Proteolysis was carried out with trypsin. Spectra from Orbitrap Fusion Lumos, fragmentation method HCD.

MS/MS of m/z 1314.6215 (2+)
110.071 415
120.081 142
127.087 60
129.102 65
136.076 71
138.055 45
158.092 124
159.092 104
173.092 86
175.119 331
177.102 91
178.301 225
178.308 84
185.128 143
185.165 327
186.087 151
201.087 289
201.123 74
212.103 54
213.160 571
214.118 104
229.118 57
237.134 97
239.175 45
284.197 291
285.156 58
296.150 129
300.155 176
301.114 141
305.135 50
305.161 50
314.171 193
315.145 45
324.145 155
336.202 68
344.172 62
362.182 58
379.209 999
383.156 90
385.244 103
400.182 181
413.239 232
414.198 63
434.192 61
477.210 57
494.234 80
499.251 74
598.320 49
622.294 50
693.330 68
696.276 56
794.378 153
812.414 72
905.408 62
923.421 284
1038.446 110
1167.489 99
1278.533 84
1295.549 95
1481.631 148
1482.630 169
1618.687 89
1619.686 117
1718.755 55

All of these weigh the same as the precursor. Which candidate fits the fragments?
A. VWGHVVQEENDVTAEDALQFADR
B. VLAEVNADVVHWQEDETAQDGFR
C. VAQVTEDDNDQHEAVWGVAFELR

The answer is B.

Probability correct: 99%
Explained peaks: 110.071 -> imm H | 120.081 -> imm F | 158.092 -> y1-NH3 | 159.092 -> imm W | 173.092 -> int TA | 175.119 -> y1 | 185.128 -> int LA | 185.165 -> a2 | 186.087 -> int NA | 201.087 -> int AE | 201.123 -> int EV-CO | 213.160 -> b2 | 214.118 -> int VN | 229.118 -> int EV | 237.134 -> int VH | 284.197 -> b3 | 285.156 -> int VNA | 296.150 -> int HW-CO | 300.155 -> int AEV | 301.114 -> int NAD | 305.161 -> y2-NH3 | 314.171 -> int LAE | 315.145 -> int WQ | 324.145 -> int HW | 336.202 -> int VVH | 362.182 -> y3-NH3 | 379.209 -> y3 | 385.244 -> a4 | 400.182 -> int VNAD | 413.239 -> b4 | 414.198 -> int AEVN | 477.210 -> y4-NH3 | 494.234 -> y4 | 622.294 -> y5 | 693.330 -> y6 | 794.378 -> y7 | 812.414 -> b8 | 905.408 -> y8-H2O | 923.421 -> y8 | 1038.446 -> y9 | 1167.489 -> y10 | 1278.533 -> y11-NH3 | 1295.549 -> y11 | 1481.631 -> y12 | 1482.630 -> y12 iso1 | 1618.687 -> y13 | 1619.686 -> y13 iso1